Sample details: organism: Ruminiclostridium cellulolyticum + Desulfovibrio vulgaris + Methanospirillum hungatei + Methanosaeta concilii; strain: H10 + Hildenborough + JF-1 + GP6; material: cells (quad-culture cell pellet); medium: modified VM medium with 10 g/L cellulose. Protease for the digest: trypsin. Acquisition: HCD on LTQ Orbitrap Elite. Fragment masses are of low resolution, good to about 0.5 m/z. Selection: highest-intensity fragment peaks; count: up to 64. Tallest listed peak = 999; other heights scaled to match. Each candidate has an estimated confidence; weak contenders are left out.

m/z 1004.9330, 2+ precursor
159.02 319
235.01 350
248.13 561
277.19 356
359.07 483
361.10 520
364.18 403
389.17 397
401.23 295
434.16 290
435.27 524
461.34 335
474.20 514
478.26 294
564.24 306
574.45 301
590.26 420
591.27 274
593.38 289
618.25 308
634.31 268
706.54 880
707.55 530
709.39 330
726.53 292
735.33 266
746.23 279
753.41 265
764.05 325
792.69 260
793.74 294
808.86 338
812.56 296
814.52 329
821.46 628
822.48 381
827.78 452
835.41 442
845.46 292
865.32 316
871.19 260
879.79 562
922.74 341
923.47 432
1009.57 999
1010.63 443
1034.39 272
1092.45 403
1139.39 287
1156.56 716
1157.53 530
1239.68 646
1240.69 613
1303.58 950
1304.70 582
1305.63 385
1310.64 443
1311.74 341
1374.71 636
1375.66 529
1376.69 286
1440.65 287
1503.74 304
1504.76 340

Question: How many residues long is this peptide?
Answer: A total of 18 residues.

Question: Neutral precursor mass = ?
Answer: 2007.851 Da, the result of (m/z minus 1.00728) times 2.

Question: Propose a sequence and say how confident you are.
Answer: VGDSFEAFM[Oxidation]STDGTNWTK
Estimated probability: 99%

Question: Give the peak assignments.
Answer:
immonium W 159.02
y2 248.13
y3 434.16
a5 478.26
y6 or b7 706.54
y7 821.46
y7 M+1 822.48
b8-H2O 835.41
y9 1009.57
y9 M+1 1010.63
y10 1156.56
y10 M+1 1157.53
y11 1303.58
y11 M+1 1304.70
y12 1374.71
y12 M+1 1375.66
y13 1503.74
y13 M+1 1504.76

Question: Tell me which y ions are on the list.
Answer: y2, y3, y7, y9, y10, y11, y12 and y13.